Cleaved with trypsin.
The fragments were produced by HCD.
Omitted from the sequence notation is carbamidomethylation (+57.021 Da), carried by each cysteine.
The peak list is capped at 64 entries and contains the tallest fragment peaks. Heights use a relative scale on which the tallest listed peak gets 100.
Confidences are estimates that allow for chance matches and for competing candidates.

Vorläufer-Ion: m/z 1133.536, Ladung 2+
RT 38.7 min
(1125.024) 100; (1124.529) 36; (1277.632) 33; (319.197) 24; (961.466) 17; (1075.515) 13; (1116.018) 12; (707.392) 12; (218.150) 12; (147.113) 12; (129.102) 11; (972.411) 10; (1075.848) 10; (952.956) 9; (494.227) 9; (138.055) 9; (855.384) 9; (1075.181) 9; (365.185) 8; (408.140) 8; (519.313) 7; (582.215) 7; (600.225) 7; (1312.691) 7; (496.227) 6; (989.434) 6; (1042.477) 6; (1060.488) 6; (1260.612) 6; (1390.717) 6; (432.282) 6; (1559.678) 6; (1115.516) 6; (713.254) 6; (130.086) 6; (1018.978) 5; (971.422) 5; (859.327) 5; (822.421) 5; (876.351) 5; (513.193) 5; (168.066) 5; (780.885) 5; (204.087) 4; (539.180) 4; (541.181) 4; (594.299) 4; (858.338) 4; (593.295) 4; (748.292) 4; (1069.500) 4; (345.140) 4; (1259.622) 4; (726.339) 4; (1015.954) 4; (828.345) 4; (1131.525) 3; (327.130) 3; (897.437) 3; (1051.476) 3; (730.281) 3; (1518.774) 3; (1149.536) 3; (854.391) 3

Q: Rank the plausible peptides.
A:
- QTDQGSMQIPSRDDSTSLTAK (99%)

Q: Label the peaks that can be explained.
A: y1-H2O (129.102) | y1-NH3 (130.086) | y1 (147.113) | y2 (218.150) | y3 (319.197) | b3-H2O (327.130) | b3 (345.140) | y4 (432.282) | b5-NH3 (513.193) | y5 (519.313) | b6-NH3 (600.225) | y7 (707.392) | b7-H2O (730.281) | b7 (748.292) | y8 (822.421) | b8-H2O (858.338) | b8-NH3 (859.327) | b8 (876.351) | y17++ (897.437) | y18-NH3++ (952.956) | y18++ (961.466) | b9-H2O (971.422) | b9-NH3 (972.411) | b9 (989.434) | b19-H2O++ (1015.954) | y19++ (1018.978) | b20-H2O++ (1051.476) | b20++ (1060.488) | y20++ (1069.500) | parent-H2O++ (1124.529) | parent-NH3++ (1125.024) | y12-H2O (1259.622) | y12-NH3 (1260.612) | y12 (1277.632) | y13 (1390.717) | y14 (1518.774) | b14 (1559.678)

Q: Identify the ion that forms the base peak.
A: The peak at m/z 1125.024 comes from parent-NH3++, that is, the whole peptide after loss of ammonia.

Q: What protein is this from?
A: Myomegalin (PDE4DIP, Q5VU43), residues 712 to 732.